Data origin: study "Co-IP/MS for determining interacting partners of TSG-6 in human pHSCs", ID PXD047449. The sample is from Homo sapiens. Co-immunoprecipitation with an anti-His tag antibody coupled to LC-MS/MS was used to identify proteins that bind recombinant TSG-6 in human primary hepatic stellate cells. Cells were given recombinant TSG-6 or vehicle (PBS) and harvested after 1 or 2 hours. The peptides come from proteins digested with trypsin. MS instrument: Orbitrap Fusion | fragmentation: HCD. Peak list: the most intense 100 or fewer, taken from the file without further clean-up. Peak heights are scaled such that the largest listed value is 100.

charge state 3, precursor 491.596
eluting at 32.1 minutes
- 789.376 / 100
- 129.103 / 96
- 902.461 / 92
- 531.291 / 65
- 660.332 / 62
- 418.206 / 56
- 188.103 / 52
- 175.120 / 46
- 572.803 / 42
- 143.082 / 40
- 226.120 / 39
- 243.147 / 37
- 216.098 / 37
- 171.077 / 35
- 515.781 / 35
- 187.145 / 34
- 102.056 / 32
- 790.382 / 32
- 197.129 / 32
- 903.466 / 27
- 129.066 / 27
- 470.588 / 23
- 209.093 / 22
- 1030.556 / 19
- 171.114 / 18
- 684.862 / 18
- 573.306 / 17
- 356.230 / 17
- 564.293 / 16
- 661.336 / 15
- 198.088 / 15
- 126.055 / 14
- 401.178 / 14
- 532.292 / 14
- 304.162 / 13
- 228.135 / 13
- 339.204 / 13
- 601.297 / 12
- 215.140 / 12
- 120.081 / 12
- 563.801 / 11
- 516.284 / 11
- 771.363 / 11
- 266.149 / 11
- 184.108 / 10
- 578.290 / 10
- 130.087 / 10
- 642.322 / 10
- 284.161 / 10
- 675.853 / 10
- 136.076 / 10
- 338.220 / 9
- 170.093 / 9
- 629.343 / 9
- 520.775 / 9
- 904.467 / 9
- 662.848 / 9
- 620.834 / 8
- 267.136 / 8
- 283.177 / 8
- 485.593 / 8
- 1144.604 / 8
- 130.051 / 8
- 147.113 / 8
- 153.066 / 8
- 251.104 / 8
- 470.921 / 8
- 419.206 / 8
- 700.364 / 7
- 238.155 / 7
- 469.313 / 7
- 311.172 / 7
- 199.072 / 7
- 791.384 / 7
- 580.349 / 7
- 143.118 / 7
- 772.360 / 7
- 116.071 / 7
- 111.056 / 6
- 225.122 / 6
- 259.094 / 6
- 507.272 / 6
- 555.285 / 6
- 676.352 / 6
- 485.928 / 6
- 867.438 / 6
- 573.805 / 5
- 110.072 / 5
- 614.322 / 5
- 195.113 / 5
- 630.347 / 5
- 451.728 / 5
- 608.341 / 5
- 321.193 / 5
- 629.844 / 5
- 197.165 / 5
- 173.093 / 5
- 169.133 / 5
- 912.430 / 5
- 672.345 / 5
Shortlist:
  NTINKLEELNER (prob. 99%)
Calculated monoisotopic mass: 1471.7631 Da
Explained intensity: 63%
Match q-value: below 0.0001
Interpreted peaks: 102.06 immonium E, 175.12 y1, 187.15 int. TI-CO, 188.10 a2, 197.13 int. TI-H2O, 198.09 b2-H2O, 199.07 b2-NH3, 215.14 int. TI, 216.10 b2, 228.14 int. IN, 243.15 int. NK, 259.09 int. EE, 266.15 y4 2+, 304.16 y2, 311.17 b3-H2O, 356.23 int. INK, 401.18 y3-NH3, 418.21 y3, 419.21 y3 iso1, 469.31 int. INKL, 485.59 p-H2O 3+, 485.93 p-H2O 3+ iso1, 507.27 y8-NH3 2+, 515.78 y8 2+, 516.28 y8 2+ iso1, 531.29 y4, 532.29 y4 iso1, 563.80 y9-H2O 2+, 564.29 y9-NH3 2+, 572.80 y9 2+, 573.31 y9 2+ iso1, 573.81 y9 2+ iso2, 620.83 y10-NH3 2+, 629.34 y10 2+, 629.84 y10 2+ iso1, 630.35 y10 2+ iso2, 642.32 y5-H2O, 660.33 y5, 661.34 y5 iso1, 771.36 y6-H2O, 772.36 y6-H2O iso1, 789.38 y6, 790.38 y6 iso1, 791.38 y6 iso2, 902.46 y7, 903.47 y7 iso1, 904.47 y7 iso2, 1030.56 y8, 1144.60 y9